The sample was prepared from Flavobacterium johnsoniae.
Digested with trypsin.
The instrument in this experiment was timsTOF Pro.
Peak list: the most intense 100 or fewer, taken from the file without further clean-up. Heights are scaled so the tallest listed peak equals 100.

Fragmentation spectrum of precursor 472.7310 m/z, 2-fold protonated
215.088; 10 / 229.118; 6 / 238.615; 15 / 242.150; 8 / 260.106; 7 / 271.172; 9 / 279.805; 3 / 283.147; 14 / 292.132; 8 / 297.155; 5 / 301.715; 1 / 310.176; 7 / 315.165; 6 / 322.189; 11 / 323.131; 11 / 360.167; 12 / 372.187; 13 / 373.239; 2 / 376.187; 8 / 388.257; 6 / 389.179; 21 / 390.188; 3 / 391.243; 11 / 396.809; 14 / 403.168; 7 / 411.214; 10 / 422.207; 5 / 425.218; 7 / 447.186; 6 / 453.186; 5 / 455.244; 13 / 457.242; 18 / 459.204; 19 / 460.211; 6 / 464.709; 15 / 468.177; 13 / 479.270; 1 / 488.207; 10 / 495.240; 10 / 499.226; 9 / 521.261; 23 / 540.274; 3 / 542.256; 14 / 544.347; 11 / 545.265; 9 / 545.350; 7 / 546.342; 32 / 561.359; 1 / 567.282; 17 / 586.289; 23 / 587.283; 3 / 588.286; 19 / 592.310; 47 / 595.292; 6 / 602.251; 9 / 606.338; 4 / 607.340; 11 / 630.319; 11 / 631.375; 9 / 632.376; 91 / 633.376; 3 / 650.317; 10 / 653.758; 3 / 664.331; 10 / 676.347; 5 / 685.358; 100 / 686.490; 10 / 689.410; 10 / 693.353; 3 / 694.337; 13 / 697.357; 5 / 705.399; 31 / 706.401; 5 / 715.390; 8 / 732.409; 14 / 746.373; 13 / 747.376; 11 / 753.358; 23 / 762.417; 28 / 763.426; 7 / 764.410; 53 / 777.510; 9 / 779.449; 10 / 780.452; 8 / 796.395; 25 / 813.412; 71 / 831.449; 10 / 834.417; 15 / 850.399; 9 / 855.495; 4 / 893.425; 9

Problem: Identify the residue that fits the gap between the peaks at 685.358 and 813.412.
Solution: The separation is 128.054, consistent with glutamine (Q) at residue mass 128.059.

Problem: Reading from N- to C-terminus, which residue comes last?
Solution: K, lysine.

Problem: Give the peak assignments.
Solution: 310.176 is y2+ +YK; 457.242 is y3+ +F; 586.289 is y4+ +E; 685.358 is y5+ +V; 813.412 is y6+ +Q; 260.106 is b2+ +MQ; 796.395 is y6-NH3+; 376.187 is internal VEF

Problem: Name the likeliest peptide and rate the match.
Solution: MQVEFYK (confidence 0.99)

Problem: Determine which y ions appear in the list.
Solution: y2, y3, y4, y5 and y6.

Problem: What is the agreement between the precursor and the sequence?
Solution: Error in ppm: +0.1 (calculated m/z 472.7309).

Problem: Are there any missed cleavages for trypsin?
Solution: It has none.

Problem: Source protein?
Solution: Diaminopimelate epimerase (dapF, A0A1J7BZ43), residues 1 to 7.